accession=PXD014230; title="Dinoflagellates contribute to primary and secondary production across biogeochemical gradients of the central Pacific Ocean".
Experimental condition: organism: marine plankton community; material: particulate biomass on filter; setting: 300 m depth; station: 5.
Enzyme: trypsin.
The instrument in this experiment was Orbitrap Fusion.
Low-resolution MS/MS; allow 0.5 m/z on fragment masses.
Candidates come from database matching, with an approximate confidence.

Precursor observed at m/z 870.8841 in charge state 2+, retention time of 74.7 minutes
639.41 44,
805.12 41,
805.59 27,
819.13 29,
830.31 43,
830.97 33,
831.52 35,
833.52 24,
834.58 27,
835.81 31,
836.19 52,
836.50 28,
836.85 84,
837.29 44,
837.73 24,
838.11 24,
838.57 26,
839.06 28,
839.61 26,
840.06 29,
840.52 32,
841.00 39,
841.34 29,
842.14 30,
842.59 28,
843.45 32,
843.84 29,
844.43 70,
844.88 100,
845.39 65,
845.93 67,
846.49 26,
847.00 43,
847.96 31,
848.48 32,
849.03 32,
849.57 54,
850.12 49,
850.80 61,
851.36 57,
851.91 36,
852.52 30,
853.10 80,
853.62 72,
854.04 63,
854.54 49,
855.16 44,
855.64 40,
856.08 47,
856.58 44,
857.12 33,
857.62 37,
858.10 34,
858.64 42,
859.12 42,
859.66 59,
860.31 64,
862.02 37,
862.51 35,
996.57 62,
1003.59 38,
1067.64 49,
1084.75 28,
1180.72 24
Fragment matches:
639.41 y5
996.57 y8
1067.64 y9
1180.72 y10
842.59 b8-H2O
1084.75 b10-H2O
862.02 precursor-H2O 2+
Suggested sequence: SIAEC[+57.0215]LADEIM[+15.9949]NC[+57.0215]AK
Conf.: 90%
Other candidates: -
Modifications: carbamidomethylation on C5, oxidation on M11 and carbamidomethylation on C13; Elemental formula: C69H117N19O27S3; Calculated monoisotopic mass: 1739.7528 Da; Observed mass: 1739.754 Da; Residues the ladder does not order: S1-C5, D8-I10, M11-K15